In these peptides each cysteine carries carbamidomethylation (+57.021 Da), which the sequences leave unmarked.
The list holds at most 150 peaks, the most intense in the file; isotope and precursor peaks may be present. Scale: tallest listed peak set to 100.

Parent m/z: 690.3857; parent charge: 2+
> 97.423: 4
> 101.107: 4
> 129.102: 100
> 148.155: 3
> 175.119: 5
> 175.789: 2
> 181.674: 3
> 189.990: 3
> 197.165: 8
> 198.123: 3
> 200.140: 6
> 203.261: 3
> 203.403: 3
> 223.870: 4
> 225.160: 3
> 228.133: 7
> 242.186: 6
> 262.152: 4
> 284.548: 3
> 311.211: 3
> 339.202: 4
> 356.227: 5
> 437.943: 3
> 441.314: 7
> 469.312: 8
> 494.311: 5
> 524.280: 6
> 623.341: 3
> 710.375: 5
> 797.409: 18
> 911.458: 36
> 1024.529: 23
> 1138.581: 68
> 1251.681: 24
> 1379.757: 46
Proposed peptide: KININSSVVYSR
Est. probability: 99%
Molecular formula: C60H102N18O19; Precursor mass error: -0.0 ppm; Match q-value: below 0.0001; Species: Nitrososphaera viennensis; Precursor neutral mass: 1378.757 Da; Order not fixed by the main ion series: V9-Y10
Fragment matches:
- 101.107: a(1)+
- 175.119: y(1)+
- 200.140: int. IN-CO
- 225.160: b(2)-NH3+
- 228.133: int. IN
- 242.186: b(2)+
- 262.152: y(2)+
- 339.202: b(3)-NH3+
- 356.227: b(3)+
- 441.314: a(4)+
- 469.312: b(4)+
- 524.280: y(4)+
- 623.341: y(5)+
- 710.375: y(6)+
- 797.409: y(7)+
- 911.458: y(8)+
- 1024.529: y(9)+
- 1138.581: y(10)+
- 1251.681: y(11)+
- 1379.757: prec+

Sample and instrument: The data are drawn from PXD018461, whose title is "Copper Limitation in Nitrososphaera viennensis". The sample was sourced from Nitrososphaera viennensis EN76. The study examines how the soil ammonia-oxidizing archaeon Nitrososphaera viennensis responds to copper limitation induced by the chelator TETA. Transcriptomics compared copper-limited and copper-replete cultures. Proteomics covered only two copper-limited cultures harvested on day 13, with no control proteomes. Sample details: strain: EN76; material: cells; treatment: copper limitation (TETA chelator); time: 13 days; extract: TRIzol protein extract. The protease here was trypsin. Data acquired on Q Exactive Plus. Peaks come from MaxQuant's processed lists, in which most multiply charged fragments are given as 1+.